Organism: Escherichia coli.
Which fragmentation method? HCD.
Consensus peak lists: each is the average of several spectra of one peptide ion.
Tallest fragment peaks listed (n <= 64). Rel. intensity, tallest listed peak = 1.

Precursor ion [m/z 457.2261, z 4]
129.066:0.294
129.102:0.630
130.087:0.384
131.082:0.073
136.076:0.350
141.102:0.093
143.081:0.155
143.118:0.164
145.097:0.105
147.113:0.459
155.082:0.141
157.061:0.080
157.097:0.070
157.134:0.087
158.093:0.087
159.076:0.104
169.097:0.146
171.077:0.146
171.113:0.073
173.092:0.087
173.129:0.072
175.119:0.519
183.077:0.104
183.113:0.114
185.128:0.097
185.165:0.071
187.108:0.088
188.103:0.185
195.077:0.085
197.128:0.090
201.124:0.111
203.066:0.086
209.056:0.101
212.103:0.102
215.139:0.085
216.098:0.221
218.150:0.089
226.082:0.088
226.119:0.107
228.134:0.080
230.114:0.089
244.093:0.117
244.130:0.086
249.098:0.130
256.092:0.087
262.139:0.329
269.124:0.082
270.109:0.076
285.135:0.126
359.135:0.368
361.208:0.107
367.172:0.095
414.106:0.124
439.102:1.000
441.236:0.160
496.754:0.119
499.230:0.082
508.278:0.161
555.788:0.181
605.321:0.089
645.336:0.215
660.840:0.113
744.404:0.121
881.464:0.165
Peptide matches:
1) NTASDQVTQHVHFVDK: very strong
Modified residues: none | Cleavages seen: 10 of 15 | From protein: ATP-dependent RNA helicase RhlE (rhlE, P25888) | Protein positions: 214-229 | Species: Escherichia coli
Peak labels: 129.102 [y1-H2O], 130.087 [y1-NH3], 147.113 [y1], 188.103 [a2], 216.098 [b2], 244.130 [y2-H2O], 262.139 [y2], 269.124 [b3-H2O], 270.109 [b3-NH3], 361.208 [y3], 367.172 [int TQH], 441.236 [y7^2+], 496.754 [y8-NH3^2+], 499.230 [int HFVD], 508.278 [y4], 555.788 [y9^2+], 605.321 [y10^2+], 645.336 [y5], 660.840 [y11-NH3^2+], 744.404 [y6], 881.464 [y7]